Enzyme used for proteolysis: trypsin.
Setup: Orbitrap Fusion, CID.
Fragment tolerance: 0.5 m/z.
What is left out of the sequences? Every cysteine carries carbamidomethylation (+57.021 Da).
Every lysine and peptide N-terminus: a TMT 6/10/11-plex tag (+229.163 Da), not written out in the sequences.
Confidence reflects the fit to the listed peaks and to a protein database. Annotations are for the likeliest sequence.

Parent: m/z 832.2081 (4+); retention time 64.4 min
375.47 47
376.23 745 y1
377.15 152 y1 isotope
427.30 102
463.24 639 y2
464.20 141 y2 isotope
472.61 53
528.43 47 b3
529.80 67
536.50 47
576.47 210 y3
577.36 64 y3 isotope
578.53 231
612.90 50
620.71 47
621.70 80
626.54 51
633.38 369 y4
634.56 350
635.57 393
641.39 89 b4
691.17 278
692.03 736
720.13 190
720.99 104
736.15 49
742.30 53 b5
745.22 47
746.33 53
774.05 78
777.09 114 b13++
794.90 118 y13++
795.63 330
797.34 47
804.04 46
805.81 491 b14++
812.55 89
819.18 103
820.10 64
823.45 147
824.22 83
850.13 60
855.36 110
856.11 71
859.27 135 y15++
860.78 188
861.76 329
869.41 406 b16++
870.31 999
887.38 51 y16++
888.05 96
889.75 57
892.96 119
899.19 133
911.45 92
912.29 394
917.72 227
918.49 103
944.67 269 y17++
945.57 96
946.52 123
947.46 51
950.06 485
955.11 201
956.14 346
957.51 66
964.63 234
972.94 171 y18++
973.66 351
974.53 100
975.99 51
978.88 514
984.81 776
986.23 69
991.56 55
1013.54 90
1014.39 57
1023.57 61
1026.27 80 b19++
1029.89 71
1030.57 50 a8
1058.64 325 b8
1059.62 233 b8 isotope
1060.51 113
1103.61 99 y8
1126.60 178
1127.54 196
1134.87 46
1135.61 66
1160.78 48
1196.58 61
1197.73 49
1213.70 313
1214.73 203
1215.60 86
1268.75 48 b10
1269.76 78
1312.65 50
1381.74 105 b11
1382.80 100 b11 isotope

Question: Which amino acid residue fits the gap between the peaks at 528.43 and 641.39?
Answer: That is a gap of 112.96, so it matches leucine or isoleucine (L/I) (residue mass 113.08).

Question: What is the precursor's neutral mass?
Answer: 3324.803 Da [(m/z − 1.00728) × 4].

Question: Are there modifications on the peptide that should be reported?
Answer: The answer is no.

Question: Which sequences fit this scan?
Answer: {"GQILTMANPIIGNGGAPDTTALDELGLSK": "99%"}

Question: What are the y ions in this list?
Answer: y1, y2, y3, y4, y8, y13, y15, y16, y17 and y18.

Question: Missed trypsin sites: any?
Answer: Missed cleavages: none.

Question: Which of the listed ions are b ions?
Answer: b3, b4, b5, b8, b10, b11, b13, b14, b16 and b19.